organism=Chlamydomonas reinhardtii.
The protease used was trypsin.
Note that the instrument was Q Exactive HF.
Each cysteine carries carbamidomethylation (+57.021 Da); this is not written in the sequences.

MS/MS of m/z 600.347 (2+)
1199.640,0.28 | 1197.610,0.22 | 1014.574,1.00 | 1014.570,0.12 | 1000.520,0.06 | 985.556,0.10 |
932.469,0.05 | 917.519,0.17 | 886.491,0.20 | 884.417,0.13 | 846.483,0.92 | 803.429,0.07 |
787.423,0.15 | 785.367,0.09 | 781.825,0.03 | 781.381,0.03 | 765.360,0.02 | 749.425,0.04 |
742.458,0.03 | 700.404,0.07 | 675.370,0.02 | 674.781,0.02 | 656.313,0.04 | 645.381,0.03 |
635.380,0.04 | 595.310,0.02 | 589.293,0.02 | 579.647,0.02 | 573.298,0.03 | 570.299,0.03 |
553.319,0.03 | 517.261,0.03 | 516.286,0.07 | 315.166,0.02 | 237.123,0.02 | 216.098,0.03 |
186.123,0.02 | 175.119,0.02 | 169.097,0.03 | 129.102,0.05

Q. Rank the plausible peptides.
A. GKPAPNFIVTR
P(correct): 99%

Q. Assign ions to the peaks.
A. [(169.097, "b2-NH3"), (175.119, "y1"), (186.123, "b2"), (635.380, "y5"), (749.425, "y6"), (846.483, "y7"), (917.519, "y8"), (1014.574, "y9")]

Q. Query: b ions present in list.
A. b2.

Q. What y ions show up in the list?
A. y1, y5, y6, y7, y8 and y9.